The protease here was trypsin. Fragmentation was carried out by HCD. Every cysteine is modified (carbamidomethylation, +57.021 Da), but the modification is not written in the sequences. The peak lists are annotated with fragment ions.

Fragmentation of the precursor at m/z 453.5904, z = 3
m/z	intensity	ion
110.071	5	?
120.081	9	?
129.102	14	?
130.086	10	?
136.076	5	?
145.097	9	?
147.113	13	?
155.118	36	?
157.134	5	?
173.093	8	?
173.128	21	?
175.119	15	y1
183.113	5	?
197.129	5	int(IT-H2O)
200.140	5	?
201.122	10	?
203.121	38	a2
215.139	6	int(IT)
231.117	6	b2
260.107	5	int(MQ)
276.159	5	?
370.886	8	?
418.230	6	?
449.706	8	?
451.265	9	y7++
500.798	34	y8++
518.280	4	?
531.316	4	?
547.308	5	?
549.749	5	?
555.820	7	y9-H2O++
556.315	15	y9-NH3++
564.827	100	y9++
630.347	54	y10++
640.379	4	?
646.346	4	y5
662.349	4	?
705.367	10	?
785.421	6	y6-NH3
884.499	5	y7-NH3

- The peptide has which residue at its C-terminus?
  R = arginine.

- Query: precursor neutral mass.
  1357.749 Da [(m/z − 1.00728) × 3].

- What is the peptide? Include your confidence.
  1) VMQVVREQITR - very strong

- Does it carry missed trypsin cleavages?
  It contains 1, located after R6.

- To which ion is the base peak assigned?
  m/z 564.827 is y9++: the last 9 residues (QVVREQITR), charge 2+.